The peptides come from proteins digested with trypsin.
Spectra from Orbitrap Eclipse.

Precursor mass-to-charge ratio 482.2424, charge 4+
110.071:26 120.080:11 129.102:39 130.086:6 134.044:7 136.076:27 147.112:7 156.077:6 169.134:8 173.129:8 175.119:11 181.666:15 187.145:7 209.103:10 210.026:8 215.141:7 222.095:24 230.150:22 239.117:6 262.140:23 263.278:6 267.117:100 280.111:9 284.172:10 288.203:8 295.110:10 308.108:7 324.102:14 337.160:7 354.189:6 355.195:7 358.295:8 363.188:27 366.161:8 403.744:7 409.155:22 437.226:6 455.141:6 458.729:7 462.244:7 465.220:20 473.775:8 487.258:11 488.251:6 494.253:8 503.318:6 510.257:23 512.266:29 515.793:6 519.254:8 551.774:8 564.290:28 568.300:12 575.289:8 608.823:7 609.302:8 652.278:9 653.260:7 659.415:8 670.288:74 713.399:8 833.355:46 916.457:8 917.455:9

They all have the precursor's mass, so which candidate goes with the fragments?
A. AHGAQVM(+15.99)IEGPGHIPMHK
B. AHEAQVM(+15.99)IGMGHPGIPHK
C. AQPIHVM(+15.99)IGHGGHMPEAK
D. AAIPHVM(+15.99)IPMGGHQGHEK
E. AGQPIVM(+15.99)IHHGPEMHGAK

A (AHGAQVM(+15.99)IEGPGHIPMHK). Matching the b and y ions to the spectrum gives 9 for A, 4 for B, 2 for C, 1 for D and 1 for E.

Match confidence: 99%
What each peak is:
y1	147.112
y2	284.172
y4	512.266
y9^2	487.258
y10^2	551.774
b2	209.103
b4	337.160
b5	465.220
b6	564.290
y1-18	129.102
y1-17	130.086
y4-18	494.253
a5	437.226
imm(H)	110.071
Likely also present: MYC(+57.02)FTKD [z=2] - y1 134.044, y2 262.140, b2 295.110, y3 363.188, b3 455.141, y4 510.257, y5 670.288